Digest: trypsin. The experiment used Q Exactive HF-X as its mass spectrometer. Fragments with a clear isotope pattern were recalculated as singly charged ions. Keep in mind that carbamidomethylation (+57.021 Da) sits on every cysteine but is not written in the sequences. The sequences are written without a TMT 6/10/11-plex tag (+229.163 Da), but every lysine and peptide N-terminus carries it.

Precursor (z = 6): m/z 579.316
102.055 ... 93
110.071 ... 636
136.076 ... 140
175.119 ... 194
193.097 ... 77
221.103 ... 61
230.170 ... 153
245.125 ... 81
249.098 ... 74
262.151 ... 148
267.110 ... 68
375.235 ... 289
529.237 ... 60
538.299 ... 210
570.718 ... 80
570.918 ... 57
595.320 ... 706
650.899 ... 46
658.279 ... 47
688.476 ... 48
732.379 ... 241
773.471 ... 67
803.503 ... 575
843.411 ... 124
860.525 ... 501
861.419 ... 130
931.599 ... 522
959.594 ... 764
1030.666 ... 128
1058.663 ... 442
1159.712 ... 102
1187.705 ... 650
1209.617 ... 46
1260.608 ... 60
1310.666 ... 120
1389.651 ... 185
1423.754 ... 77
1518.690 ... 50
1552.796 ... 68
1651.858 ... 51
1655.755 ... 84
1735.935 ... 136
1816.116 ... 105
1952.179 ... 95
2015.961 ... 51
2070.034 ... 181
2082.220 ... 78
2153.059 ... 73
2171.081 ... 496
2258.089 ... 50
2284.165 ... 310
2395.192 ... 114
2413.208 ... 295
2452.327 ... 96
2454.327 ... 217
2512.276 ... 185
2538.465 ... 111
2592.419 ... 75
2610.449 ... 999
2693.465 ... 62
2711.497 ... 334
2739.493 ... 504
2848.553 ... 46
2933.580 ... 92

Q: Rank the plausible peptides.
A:
  TKDGVVEITGKHEERQDEHGYISR [0.99]

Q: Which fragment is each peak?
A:
m/z 102.055: immonium E
m/z 110.071: immonium H
m/z 136.076: immonium Y
m/z 175.119: y(1)
m/z 230.170: cleaved tag
m/z 245.125: y(2)-NH3
m/z 249.098: internal-HE-H2O
m/z 262.151: y(2)
m/z 267.110: internal-HE
m/z 375.235: y(3)
m/z 529.237: internal-ERQD
m/z 538.299: y(4)
m/z 595.320: y(5)
m/z 650.899: b(8)++
m/z 688.476: b(2)
m/z 732.379: y(6)
m/z 803.503: b(3)
m/z 843.411: y(7)-H2O
m/z 860.525: b(4)
m/z 861.419: y(7)
m/z 931.599: a(5)
m/z 959.594: b(5)
m/z 1030.666: a(6)
m/z 1058.663: b(6)
m/z 1159.712: a(7)
m/z 1187.705: b(7)
m/z 1260.608: y(10)
m/z 1389.651: y(11)
m/z 1518.690: y(12)
m/z 1655.755: y(13)
m/z 1735.935: parent++
m/z 1816.116: b(11)
m/z 2070.034: y(15)
m/z 2082.220: b(13)
m/z 2153.059: y(16)-H2O
m/z 2171.081: y(16)
m/z 2284.165: y(17)
m/z 2395.192: y(18)-H2O
m/z 2413.208: y(18)
m/z 2512.276: y(19)
m/z 2592.419: b(17)-H2O
m/z 2610.449: b(17)
m/z 2711.497: a(18)
m/z 2739.493: b(18)
m/z 2933.580: b(20)

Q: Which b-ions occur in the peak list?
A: b2, b3, b4, b5, b6, b7, b8, b11, b13, b17, b18 and b20.

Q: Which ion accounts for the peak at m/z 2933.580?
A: m/z 2933.580 = b(20); the first 20 residues (TKDGVVEITGKHEERQDEHG), charge 1+.